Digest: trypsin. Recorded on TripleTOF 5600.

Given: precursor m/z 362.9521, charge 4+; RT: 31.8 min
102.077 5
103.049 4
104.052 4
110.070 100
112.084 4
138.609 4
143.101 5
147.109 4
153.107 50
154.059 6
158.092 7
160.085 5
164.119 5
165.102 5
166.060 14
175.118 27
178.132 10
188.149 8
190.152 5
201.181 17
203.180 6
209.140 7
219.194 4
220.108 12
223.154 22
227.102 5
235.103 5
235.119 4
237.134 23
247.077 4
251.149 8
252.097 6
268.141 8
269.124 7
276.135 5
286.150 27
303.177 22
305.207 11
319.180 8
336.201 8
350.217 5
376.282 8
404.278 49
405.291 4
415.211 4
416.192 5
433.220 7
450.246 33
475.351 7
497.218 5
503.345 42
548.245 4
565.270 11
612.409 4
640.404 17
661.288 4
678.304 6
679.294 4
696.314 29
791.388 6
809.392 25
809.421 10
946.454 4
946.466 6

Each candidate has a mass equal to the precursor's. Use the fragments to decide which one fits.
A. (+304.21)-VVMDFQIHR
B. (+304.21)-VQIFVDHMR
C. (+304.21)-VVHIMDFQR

The answer is C. Looking at matched b and y ions, we get 4 for A, 2 for B and 10 for C.

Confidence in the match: 0.99
Peak labels: 175.118 = y1, 303.177 = y2, 450.246 = y3, 565.270 = y4, 696.314 = y5, 809.392 = y6, 946.454 = y7, 404.278 = b1, 503.345 = b2, 640.404 = b3, 158.092 = y1-NH3, 286.150 = y2-NH3, 433.220 = y3-NH3, 548.245 = y4-NH3, 678.304 = y5-H2O, 791.388 = y6-H2O, 376.282 = a1, 475.351 = a2, 612.409 = a3, 209.140 = internal-VH-CO, 223.154 = internal-HI-CO, 237.134 = internal-VH, 251.149 = internal-HI, 276.135 = internal-FQ, 350.217 = internal-VHI, 497.218 = internal-HIMD, 104.052 = immonium M, 110.070 = immonium H